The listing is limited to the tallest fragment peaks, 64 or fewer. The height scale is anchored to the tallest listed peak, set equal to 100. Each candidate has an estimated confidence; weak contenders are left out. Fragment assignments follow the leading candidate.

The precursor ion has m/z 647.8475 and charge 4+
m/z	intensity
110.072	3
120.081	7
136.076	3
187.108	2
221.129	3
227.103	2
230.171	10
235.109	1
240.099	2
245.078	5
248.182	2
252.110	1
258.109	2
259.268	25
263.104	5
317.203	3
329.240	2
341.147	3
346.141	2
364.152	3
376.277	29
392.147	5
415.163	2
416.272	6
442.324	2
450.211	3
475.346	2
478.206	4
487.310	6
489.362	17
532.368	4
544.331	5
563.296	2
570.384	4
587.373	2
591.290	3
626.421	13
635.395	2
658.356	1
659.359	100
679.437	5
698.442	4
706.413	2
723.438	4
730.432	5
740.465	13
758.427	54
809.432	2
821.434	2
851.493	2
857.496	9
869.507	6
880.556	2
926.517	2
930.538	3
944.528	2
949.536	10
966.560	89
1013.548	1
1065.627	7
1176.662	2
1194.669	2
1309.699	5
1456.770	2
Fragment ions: b5 659.359 | y6 966.560 | b6 758.427 | y1 376.277 | y2 489.362 | y3 626.421 | y4 740.465 | whole tag 230.171 | y6-NH3 949.536 | b7 857.496 | y7 1065.627 | immonium F 120.081 | b2 416.272 | b3 487.310 | y5 869.507 | a6 730.432 | internal FDE 392.147 | internal DE 245.078 | b4 544.331 | internal FD 263.104 | y9 1309.699 | internal PENH 478.206 | y4-NH3 723.438 | internal PEN 341.147 | immonium H 110.072 | internal PENHI 591.290 | b1 317.203 | internal TFD 364.152 | y8 1194.669 | b8-H2O 926.517 | internal PE 227.103 | y10 1456.770 | y5-H2O 851.493 | b8 944.528 | internal VS 187.108 | internal TFD-H2O 346.141 | y8-H2O 1176.662 | internal FD-CO 235.109 | b9-H2O 1013.548 | internal NH 252.110
Potential peptides:
1. (+229.16)-SVAGDVVSSTFDEVPENHIK(+229.16), probability 0.99
Modifications: a TMT 6/10/11-plex tag on the N-terminus and a TMT 6/10/11-plex tag on K20 | Calculated mass: 2587.3535 Da | Precursor mass error: +2.8 ppm | Share of listed intensity explained: 84% | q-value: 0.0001 | Taxon: Bacillus subtilis

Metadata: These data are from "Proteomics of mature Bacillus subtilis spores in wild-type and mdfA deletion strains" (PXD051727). The sample was prepared from Bacillus subtilis PY79. Conditions of this sample: strain: PY79; material: mature spores; extract: high pH reversed-phase peptide fraction; fraction: 3. Digest: trypsin. Run on Orbitrap Fusion.